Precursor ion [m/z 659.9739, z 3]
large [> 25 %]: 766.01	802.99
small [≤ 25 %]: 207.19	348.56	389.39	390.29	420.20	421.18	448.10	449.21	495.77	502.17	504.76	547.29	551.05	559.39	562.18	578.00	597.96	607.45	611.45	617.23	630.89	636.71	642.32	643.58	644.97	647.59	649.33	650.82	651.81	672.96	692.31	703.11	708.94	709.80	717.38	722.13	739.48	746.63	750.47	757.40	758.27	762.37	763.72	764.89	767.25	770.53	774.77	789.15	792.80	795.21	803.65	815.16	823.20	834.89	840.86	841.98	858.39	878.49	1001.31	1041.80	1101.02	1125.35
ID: YGQVPGYGDYNFDIGGQK
Probability correct: 99%
Other possibilities: none
Elemental formula: C90H124N22O29 | Calculated monoisotopic mass: 1976.8905 Da | Mass error: +4.8 ppm | Bond coverage: 6 of 17 | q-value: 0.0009 | Protein match: Extracellular protein, cell-wall anchored (lp_2145, F9UQ85) | Position in protein: 292-309
Peak assignments:
b4 448.10
b4 M+1 449.21
y5 502.17
y11(2+) 607.45
y6 617.23
y13(2+) 717.38
y14(2+) 766.01
y8 878.49

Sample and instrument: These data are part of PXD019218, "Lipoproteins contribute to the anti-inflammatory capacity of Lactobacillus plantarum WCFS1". The specimen is from Lactiplantibacillus plantarum WCFS1. Sample details: strain: WCFS1; material: culture supernatant proteins; medium: chemically defined medium; extract: TCA precipitation, SDS-PAGE gel slices; genotype: lgt deletion mutant; fraction: gel slice 5. The protease here was trypsin. Instrument: LTQ Orbitrap; fragmentation: CID. Expect fragment mass errors of up to 0.5 m/z.